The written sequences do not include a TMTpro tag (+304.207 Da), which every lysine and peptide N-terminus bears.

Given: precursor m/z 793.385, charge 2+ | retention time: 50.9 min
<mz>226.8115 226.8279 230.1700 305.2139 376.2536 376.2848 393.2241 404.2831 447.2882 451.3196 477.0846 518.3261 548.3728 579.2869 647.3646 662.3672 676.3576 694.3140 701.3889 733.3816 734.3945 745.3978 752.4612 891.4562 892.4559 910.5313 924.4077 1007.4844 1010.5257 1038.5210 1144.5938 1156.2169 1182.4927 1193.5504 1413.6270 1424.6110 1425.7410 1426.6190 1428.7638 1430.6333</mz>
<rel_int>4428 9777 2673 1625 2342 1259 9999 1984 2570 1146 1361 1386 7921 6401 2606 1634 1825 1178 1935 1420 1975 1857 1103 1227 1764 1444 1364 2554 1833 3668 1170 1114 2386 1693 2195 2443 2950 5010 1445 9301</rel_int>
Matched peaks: 393.2241 is y3+, 579.2869 is y5+, 1007.4844 is b6+, 1182.4927 is y10+, 404.2831 is b1+, 745.3978 is b4-H2O+, 892.4559 is b5+, 1193.5504 is b8+, 662.3672 is b3+, 305.2139 is whole tag, 924.4077 is y8+, 376.2848 is a1+, 694.3140 is y6+
Assignment: VEETEDADAFR (99%)
Mods: only the fixed ones
Chemical formula: C61[13C]7H105N15[15N]2O26
Calculated mass: 1584.7592 Da
Matched intensity: 31%
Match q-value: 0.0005
Order not shown by the fragments: T4-E5, A7-D8, A9-R11

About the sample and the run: Protease: trypsin. MS used: Orbitrap Fusion Lumos.